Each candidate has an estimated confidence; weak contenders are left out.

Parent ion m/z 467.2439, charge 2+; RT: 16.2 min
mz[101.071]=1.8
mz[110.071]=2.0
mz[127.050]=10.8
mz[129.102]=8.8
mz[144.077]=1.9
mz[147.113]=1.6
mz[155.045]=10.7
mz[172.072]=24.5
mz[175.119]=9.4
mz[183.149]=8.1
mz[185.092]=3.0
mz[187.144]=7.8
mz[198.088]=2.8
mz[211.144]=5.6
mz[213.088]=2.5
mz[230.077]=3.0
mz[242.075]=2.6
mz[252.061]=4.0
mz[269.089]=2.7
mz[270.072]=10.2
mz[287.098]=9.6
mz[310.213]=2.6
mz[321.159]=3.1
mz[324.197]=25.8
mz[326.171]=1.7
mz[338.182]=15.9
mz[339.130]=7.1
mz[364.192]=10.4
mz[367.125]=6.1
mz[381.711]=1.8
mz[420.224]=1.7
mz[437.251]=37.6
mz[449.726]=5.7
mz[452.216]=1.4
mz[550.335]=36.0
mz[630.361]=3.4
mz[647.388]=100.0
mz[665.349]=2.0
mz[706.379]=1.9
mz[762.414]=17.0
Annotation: 175.12 y1; 338.18 y2; 437.25 y3; 550.34 y4; 647.39 y5; 324.20 y5²⁺; 762.41 y6; 381.71 y6²⁺; 172.07 b2; 287.10 b3; 321.16 y2-NH3; 420.22 y3-NH3; 630.36 y5-NH3; 155.05 b2-NH3; 269.09 b3-H2O; 270.07 b3-NH3; 367.13 b4-NH3; 144.08 a2; 183.15 internal-PI-CO; 185.09 internal-DP-CO; 211.14 internal-PI; 213.09 internal-DP; 230.08 internal-ND; 310.21 internal-PIV; 326.17 internal-DPI
Likeliest peptide: GNDPIVYR
Estimated probability: 99%
Calculated monoisotopic mass: 932.4716 Da | Error: +1.8 ppm | Bond coverage: 6 of 7 | Species: Akkermansia muciniphila

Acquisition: Biological source: Akkermansia muciniphila ATCC BAA-835. Protein digestion was performed with trypsin. The peptide ions were fragmented by HCD; the mass spectrometer was Orbitrap Exploris 480.